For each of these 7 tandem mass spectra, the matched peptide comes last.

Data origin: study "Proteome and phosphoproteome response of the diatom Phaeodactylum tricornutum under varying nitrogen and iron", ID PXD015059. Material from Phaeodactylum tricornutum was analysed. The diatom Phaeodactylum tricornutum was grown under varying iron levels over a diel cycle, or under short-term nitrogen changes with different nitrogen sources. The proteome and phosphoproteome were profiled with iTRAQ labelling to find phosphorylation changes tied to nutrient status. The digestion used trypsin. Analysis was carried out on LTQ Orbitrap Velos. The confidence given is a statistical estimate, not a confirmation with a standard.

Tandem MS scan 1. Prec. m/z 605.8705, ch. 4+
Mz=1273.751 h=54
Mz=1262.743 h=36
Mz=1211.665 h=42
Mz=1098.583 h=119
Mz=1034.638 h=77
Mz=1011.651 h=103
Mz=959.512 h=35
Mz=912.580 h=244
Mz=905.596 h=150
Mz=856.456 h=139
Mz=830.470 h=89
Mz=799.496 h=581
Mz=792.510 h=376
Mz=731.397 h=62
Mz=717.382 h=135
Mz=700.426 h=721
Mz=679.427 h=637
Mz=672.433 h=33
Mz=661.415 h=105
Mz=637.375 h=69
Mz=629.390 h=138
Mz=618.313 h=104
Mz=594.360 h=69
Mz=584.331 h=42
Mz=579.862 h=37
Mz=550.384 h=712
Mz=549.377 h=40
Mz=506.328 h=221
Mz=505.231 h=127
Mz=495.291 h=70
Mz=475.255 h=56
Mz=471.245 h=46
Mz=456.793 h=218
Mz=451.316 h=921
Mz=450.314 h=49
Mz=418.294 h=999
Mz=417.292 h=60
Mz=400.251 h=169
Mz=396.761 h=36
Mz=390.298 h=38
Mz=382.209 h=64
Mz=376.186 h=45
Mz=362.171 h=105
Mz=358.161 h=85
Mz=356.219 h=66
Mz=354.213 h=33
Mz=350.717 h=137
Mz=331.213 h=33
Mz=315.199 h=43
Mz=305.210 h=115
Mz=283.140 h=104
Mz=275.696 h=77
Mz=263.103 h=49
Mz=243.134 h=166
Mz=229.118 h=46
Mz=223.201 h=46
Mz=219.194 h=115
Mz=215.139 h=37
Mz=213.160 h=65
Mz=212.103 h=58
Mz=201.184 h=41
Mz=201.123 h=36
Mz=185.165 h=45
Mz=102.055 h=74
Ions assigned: 451.316 -> y1 +K(+304.21), 550.384 -> y2 +V, 275.696 -> y2^2, 679.427 -> y3 +E, 792.510 -> y4 +L, 396.761 -> y4^2, 905.596 -> y5 +L, 1034.638 -> y6 +E, 1262.743 -> y8 +DL, 418.294 -> b1 +(+304.21)-I, 629.390 -> b4 +PGG, 700.426 -> b5 +A, 799.496 -> b6 +V, 912.580 -> b7 +L, 1011.651 -> b8 +V, 1273.751 -> b10 +FD, 661.415 -> y3-18, 331.213 -> y3-18^2, 390.298 -> a1, 672.433 -> a5, 185.165 -> int VL-28, 201.123 -> int DL-28, 212.103 -> int PGG, 213.160 -> int VL, 215.139 -> int LE-28, 229.118 -> int DL, 243.134 -> int LE, 263.103 -> int FD, 283.140 -> int PGGA, 356.219 -> int LEL, 358.161 -> int DLE, 362.171 -> int VFD, 376.186 -> int FDL, 382.209 -> int PGGAV, 471.245 -> int DLEL, 475.255 -> int LVFD, 495.291 -> int PGGAVL, 505.231 -> int FDLE, 102.055 -> imm E, 305.210 -> cleaved tag
Best hit: (+304.21)-IPGGAVLVFDLELLEVK(+304.21)
Probability correct: 0.99
Intensity explained: 78%; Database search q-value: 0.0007; Source protein: peptidylprolyl isomerase (PHATRDRAFT_9400, B7FPT3); Position in protein: 110-126

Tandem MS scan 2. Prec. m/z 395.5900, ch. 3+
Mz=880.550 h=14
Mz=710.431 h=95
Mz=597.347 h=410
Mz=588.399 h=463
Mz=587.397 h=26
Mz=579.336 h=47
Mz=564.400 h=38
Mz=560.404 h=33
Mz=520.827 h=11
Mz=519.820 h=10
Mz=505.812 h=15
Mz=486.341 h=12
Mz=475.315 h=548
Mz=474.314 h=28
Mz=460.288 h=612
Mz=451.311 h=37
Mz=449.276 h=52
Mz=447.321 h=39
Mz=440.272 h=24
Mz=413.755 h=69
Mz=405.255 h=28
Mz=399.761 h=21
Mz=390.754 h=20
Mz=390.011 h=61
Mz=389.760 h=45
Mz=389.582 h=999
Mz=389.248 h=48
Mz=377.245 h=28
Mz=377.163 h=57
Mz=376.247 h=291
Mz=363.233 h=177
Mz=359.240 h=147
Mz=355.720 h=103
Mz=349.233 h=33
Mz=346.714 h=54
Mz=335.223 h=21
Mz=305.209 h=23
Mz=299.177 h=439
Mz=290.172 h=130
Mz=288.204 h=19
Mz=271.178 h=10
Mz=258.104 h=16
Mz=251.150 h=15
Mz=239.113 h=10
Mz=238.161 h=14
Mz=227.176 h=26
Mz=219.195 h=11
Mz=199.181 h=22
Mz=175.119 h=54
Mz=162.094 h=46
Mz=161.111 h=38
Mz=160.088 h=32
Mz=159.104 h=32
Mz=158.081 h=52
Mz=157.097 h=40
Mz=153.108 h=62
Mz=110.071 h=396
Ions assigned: 175.119 -> y1 +R, 288.204 -> y2 +L, 359.240 -> y3 +A, 460.288 -> y4 +T, 597.347 -> y5 +H, 299.177 -> y5^2, 710.431 -> y6 +L, 355.720 -> y6^2, 405.255 -> y7^2 +V, 376.247 -> b1 +(+304.21)-A, 475.315 -> b2 +V, 588.399 -> b3 +L, 363.233 -> b4^2 +H, 413.755 -> b5^2 +T, 449.276 -> b6^2 +A, 505.812 -> b7^2 +L, 271.178 -> y2-17, 579.336 -> y5-18, 290.172 -> y5-18^2, 346.714 -> y6-18^2, 440.272 -> b6-18^2, 447.321 -> a2, 560.404 -> a3, 389.582 -> precursor-18^3, 239.113 -> int HT, 251.150 -> int LH, 110.071 -> imm H
Best hit: (+304.21)-AVLHTALR
Probability correct: 0.90
Intensity explained: 85%; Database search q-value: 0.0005; Source protein: Glucose-6-phosphate isomerase (PTTT1_LOCUS17075, A0A8J9TJG2); Position in protein: 276-283

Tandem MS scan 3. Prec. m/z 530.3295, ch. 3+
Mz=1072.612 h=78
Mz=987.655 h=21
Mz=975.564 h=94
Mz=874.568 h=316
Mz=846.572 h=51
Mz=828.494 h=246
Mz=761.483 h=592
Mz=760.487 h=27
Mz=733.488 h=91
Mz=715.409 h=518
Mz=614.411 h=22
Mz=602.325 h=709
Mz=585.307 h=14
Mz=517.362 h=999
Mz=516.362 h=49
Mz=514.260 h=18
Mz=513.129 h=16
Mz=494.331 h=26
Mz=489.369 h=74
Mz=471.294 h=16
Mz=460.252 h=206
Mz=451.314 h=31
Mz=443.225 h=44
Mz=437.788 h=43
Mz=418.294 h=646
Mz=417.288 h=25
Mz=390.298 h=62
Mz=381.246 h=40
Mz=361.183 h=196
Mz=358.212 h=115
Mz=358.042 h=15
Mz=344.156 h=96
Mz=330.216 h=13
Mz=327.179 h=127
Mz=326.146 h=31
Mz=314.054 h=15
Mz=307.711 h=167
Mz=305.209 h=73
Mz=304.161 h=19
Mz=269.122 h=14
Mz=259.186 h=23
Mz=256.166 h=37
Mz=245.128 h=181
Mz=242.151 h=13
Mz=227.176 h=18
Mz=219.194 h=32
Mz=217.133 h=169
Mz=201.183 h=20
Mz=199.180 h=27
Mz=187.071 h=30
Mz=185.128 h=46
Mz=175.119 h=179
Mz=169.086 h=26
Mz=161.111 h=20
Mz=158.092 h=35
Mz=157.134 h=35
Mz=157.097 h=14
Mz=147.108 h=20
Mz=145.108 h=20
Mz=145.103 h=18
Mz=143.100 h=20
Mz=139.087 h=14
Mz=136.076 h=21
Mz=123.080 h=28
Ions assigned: 175.119 -> y1 +R, 304.161 -> y2 +E, 361.183 -> y3 +G, 460.252 -> y4 +V, 602.325 -> y6 +AA, 715.409 -> y7 +L, 358.212 -> y7^2, 828.494 -> y8 +L, 975.564 -> y9 +F, 1072.612 -> y10 +P, 418.294 -> b1 +(+304.21)-L, 517.362 -> b2 +V, 614.411 -> b3 +P, 761.483 -> b4 +F, 874.568 -> b5 +L, 987.655 -> b6 +L, 158.092 -> y1-17, 344.156 -> y3-17, 443.225 -> y4-17, 514.260 -> y5-17, 390.298 -> a1, 489.369 -> a2, 733.488 -> a4, 846.572 -> a5, 157.097 -> int VG, 157.134 -> int LA-28, 185.128 -> int LA, 187.071 -> int GE, 199.180 -> int LL-28, 217.133 -> int PF-28, 227.176 -> int LL, 242.151 -> int AAV, 245.128 -> int PF, 256.166 -> int LAA, 471.294 -> int PFLL
Best hit: (+304.21)-LVPFLLAAVGER
Probability correct: 0.99
Intensity explained: 86%; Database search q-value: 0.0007; Source protein: Ankyrin repeat protein (PTTT1_LOCUS44242, A0A8J9TDB3); Position in protein: 398-409

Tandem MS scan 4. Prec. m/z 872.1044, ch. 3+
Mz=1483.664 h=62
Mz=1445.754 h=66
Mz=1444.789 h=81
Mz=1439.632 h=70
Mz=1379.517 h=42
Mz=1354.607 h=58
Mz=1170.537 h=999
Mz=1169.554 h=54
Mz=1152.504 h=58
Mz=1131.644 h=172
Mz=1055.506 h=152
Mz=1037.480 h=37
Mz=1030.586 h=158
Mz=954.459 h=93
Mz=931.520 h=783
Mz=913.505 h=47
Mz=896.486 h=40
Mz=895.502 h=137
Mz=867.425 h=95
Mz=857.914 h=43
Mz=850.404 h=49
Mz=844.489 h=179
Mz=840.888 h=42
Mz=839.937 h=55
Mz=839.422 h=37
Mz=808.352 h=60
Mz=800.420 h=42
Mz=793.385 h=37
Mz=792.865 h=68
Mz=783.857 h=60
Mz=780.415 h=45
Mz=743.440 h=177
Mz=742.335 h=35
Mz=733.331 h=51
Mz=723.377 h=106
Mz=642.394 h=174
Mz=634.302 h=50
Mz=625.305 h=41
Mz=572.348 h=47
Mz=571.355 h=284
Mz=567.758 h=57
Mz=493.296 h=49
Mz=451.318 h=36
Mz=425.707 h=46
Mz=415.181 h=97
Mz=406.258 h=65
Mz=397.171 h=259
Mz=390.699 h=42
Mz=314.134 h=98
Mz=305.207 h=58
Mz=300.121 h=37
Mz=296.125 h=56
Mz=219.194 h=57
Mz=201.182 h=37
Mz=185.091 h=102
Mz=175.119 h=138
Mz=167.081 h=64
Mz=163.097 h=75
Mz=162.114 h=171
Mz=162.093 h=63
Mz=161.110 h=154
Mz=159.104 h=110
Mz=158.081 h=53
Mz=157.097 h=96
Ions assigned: 175.119 -> y1 +R, 571.355 -> y5, 642.394 -> y6 +A, 743.440 -> y7 +T, 844.489 -> y8 +T, 931.520 -> y9 +S, 1030.586 -> y10 +V, 1131.644 -> y11 +T, 1444.789 -> y14 +PSE, 406.258 -> b1 +(+304.21)-T, 493.296 -> b2 +S, 723.377 -> b4 +TE, 780.415 -> b5 +G, 867.425 -> b6 +S, 954.459 -> b7 +S, 1055.506 -> b8 +T, 1170.537 -> b9 +D, 1354.607 -> b11 +PS, 1483.664 -> b12 +E, 913.505 -> y9-18, 157.097 -> int PS-28, 167.081 -> int PS-18, 185.091 -> int PS, 296.125 -> int TDP-18, 300.121 -> int DPS, 314.134 -> int TDP, 415.181 -> int PSET
Best hit: (+304.21)-TSTEGSSTDPSETVSTTAPTVVR
Probability correct: 0.99
Intensity explained: 65%; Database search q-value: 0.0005; Source protein: Ubiquitin-like protein (sUbi, B7FW51); Position in protein: 172-194

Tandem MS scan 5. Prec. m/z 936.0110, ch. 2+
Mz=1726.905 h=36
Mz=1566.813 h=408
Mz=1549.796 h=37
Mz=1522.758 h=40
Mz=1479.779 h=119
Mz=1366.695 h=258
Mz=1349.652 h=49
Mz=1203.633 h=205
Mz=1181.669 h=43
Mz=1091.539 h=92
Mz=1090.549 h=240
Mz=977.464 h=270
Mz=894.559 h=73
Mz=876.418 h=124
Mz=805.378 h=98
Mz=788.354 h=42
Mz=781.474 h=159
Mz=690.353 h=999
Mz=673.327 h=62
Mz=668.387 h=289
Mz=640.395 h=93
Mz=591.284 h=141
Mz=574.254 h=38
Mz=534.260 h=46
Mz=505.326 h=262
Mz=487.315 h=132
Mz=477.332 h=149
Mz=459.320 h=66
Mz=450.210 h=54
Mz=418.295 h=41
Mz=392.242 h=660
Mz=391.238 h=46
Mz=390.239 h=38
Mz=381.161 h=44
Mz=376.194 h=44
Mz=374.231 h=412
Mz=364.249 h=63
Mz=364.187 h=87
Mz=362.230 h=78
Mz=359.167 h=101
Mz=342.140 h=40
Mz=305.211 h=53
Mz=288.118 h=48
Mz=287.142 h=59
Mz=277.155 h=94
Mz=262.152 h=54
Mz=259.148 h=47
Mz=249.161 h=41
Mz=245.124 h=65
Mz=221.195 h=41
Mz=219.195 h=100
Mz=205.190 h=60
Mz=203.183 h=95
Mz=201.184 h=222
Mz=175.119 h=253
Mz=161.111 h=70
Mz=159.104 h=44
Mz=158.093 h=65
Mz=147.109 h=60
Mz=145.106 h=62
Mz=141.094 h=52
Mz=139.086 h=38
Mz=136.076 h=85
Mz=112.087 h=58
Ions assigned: 175.119 -> y1 +R, 262.152 -> y2 +S, 376.194 -> y3 +N, 534.260 -> y5 +GT, 591.284 -> y6 +G, 690.353 -> y7 +V, 805.378 -> y8 +D, 876.418 -> y9 +A, 977.464 -> y10 +T, 1090.549 -> y11 +L, 1203.633 -> y12 +L, 1366.695 -> y13 +Y, 1479.779 -> y14 +I, 392.242 -> b1 +(+304.21)-S, 505.326 -> b2 +I, 668.387 -> b3 +Y, 781.474 -> b4 +L, 894.559 -> b5 +L, 1181.669 -> b8 +TAD, 158.093 -> y1-17, 245.124 -> y2-17, 359.167 -> y3-17, 574.254 -> y6-17, 673.327 -> y7-17, 788.354 -> y8-17, 487.315 -> b2-18, 364.249 -> a1, 477.332 -> a2, 640.395 -> a3, 249.161 -> int IY-28, 277.155 -> int IY, 288.118 -> int TAD, 390.239 -> int IYL, 112.087 -> imm R-17, 136.076 -> imm Y, 305.211 -> cleaved tag
Best hit: (+304.21)-SIYLLTADVGGTNSR
Probability correct: 0.99
Intensity explained: 69%; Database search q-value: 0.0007

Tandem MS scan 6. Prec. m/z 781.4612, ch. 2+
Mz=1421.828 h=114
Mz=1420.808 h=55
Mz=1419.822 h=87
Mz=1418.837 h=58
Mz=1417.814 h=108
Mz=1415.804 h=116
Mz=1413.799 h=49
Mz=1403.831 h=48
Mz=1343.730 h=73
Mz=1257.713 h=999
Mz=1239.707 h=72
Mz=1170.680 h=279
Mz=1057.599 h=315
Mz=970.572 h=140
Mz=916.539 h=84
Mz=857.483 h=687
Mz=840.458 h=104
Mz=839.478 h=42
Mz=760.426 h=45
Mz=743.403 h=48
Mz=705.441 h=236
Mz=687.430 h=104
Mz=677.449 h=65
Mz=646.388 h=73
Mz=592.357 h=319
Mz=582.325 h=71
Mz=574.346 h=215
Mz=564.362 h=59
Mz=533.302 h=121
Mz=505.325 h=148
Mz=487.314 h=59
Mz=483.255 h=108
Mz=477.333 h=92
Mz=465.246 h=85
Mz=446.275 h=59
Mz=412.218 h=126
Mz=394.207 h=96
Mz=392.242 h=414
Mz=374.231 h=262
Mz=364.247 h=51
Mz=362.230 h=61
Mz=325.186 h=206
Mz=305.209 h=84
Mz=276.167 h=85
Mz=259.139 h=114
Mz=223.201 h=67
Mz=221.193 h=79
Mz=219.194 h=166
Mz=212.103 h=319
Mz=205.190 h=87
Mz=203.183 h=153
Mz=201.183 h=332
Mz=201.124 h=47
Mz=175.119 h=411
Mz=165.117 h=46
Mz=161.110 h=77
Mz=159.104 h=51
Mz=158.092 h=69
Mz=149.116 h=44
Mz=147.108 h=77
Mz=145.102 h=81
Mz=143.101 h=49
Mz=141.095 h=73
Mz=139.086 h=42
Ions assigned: 175.119 -> y1 +R, 276.167 -> y2 +T, 446.275 -> y4 +AV, 533.302 -> y5 +S, 646.388 -> y6 +L, 760.426 -> y7 +N, 857.483 -> y8 +P, 970.572 -> y9 +L, 1057.599 -> y10 +S, 1170.680 -> y11 +L, 392.242 -> b1 +(+304.21)-S, 505.325 -> b2 +L, 592.357 -> b3 +S, 705.441 -> b4 +L, 916.539 -> b6 +PN, 158.092 -> y1-17, 259.139 -> y2-17, 743.403 -> y7-17, 839.478 -> y8-18, 840.458 -> y8-17, 487.314 -> b2-18, 574.346 -> b3-18, 687.430 -> b4-18, 364.247 -> a1, 477.333 -> a2, 564.362 -> a3, 677.449 -> a4, 201.124 -> int LS, 212.103 -> int PN, 325.186 -> int LPN, 412.218 -> int SLPN, 483.255 -> int PNLSA, 582.325 -> int PNLSAV
Best hit: (+304.21)-SLSLPNLSAVTR
Probability correct: 0.99
Intensity explained: 58%; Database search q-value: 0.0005; Source protein: 5-histidylcysteine sulfoxide synthase (ovoA, A0A9E8IL83); Position in protein: 135-146

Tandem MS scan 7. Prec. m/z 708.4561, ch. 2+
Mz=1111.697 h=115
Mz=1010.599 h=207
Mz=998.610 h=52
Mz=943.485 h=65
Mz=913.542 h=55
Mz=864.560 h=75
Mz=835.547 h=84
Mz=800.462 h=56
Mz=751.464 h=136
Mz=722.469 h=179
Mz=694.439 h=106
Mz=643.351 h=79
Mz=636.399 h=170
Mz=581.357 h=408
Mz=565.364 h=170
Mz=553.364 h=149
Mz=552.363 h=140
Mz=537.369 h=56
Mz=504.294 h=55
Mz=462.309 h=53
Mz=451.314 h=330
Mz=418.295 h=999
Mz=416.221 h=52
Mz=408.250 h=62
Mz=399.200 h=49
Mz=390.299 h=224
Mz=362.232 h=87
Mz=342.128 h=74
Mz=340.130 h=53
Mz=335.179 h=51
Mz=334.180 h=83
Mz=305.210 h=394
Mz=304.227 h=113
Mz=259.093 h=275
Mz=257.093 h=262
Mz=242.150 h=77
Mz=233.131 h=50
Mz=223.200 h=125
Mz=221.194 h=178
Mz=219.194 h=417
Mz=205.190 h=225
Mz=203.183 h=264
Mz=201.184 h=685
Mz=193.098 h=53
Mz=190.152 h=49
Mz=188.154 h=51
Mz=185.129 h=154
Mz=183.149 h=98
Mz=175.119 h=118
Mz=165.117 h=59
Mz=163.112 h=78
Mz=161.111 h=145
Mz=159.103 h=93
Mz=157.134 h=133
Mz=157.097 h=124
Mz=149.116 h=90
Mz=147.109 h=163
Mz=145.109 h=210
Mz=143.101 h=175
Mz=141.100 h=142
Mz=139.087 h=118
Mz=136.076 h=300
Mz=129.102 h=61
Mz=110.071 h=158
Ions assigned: 451.314 -> y1 +K(+304.21), 552.363 -> y2 +T, 722.469 -> y4 +GL, 835.547 -> y5 +I, 998.610 -> y6 +Y, 418.295 -> b1 +(+304.21)-L, 581.357 -> b2 +Y, 694.439 -> b3 +I, 751.464 -> b4 +G, 864.560 -> b5 +L, 390.299 -> a1, 553.364 -> a2, 136.076 -> imm Y, 305.210 -> cleaved tag
Best hit: (+304.21)-LYIGLTK(+304.21)
Probability correct: 0.98
Intensity explained: 35%; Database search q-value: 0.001; Source protein: Helicase C-terminal domain-containing protein (PTTT1_LOCUS24061, A0A8J9S5L4); Position in protein: 71-77